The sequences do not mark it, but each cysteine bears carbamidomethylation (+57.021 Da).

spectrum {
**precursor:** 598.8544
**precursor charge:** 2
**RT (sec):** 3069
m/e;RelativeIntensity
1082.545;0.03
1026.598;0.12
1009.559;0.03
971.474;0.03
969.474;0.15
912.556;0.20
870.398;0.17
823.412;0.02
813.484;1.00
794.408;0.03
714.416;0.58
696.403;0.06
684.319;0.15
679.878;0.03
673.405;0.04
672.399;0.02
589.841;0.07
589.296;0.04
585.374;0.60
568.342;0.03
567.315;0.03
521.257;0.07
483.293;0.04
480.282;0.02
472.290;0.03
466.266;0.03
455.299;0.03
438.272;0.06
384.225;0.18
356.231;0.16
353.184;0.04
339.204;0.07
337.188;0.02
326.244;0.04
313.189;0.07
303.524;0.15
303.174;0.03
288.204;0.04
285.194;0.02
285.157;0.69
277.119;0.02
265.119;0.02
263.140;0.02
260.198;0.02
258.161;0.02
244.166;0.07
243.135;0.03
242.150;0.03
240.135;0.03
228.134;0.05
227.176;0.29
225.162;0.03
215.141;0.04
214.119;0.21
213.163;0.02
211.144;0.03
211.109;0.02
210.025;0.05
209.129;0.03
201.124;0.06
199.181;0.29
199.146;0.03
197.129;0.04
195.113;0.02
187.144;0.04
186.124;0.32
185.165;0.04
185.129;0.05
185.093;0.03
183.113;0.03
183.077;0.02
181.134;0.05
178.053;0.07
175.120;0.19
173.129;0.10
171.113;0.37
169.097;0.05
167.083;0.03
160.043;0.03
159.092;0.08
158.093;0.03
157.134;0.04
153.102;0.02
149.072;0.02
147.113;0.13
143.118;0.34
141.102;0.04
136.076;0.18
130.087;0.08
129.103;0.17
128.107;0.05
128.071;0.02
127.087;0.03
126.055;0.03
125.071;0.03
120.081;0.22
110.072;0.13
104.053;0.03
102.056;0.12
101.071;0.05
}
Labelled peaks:
y1+ +R	175.120
y2+ +I	288.204
y5+ +PSL	585.374
y6+ +E	714.416
y7+ +V	813.484
y8+ +V	912.556
y9+ +N	1026.598
b2+ +GI	171.113
b3+ +N	285.157
b4+ +V	384.225
b5+ +V	483.293
y1-NH3+	158.093
y5-NH3+	568.342
y6-H2O+	696.403
b2-H2O+	153.102
b5-NH3+	466.266
a2+	143.118
a4+	356.231
a5+	455.299
internal-PS-H2O	167.083
internal-SL-CO	173.129
internal-SL-H2O	183.113
internal-PS	185.093
internal-NV-CO	186.124
internal-VV	199.146
internal-LI-CO	199.181
internal-SL	201.124
internal-NV	214.119
internal-LI	227.176
internal-IN	228.134
internal-NVV	313.189
imm(E)	102.056
Match: GINVVEPSLIR - 99%
Formula: C53H93N15O16
Theoretical neutral mass: 1195.6925 Da
Bond coverage: 7 of 10
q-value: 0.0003

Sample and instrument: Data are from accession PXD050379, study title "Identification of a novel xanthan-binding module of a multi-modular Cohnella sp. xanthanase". Species sampled: Cohnella sp. A xanthan-degrading Cohnella sp. isolate from spoiled food thickener was grown on LB, glucose mineral medium or xanthan mineral medium. Culture supernatant secretomes (three biological replicates per medium) were compared by label-free proteomics to find xanthan-induced enzymes, leading to the xanthanase CspXan9 and its novel CBM66 xanthan-binding module. The sample: strain: 56 VKM B-36720; genome: JAZDQE000000000; material: culture supernatant (secretome); extract: in-gel tryptic digest. The sample was digested using trypsin. Spectra were acquired by HCD fragmentation; the instrument was Q Exactive HF.